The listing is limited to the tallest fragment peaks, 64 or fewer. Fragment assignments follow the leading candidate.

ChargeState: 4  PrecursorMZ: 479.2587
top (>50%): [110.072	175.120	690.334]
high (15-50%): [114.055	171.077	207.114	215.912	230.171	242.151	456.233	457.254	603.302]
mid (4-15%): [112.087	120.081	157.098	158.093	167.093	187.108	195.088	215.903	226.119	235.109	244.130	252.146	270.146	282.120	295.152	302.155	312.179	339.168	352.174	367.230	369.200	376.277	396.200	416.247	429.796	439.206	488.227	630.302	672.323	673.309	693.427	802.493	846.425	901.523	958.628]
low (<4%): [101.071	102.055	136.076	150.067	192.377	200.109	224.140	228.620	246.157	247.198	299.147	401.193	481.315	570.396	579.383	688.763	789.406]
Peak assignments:
* 102.055 = Imm-E
* 110.072 = Imm-H
* 112.087 = Imm-R-NH3
* 158.093 = y1-NH3
* 175.120 = y1
* 230.171 = whole tag
* 246.157 = y2
* 367.230 = b1
* 457.254 = y4
* 579.383 = b3
* 693.427 = b4
* 901.523 = b6
Best candidate: [TMT6plex]-HIVNHAVVNEDPNAR 0.99
Chemical formula: C79[13C]4H133N26[15N]O25; Calculated monoisotopic mass: 1913.0070 Da; Bonds covered: 7 of 14; Protein: Kinesin-like protein KIF13B (KIF13B, Q9NQT8); Protein's organism: Homo sapiens

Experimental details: The sample was obtained from Homo sapiens. Sample conditions: strain: iPSC line with NKX2-1 GFP and SFTPC tdTomato reporters; material: iPSC-derived alveolar epithelial type 2 cells; genotype: doxycycline-inducible KRAS G12D in AAVS1; extract: whole proteome; tmt mix: doxycycline vs vehicle. Protein digestion was performed with trypsin. Spectrometer: Q Exactive HF-X. The software merged each recognised isotope cluster into one peak at charge 1.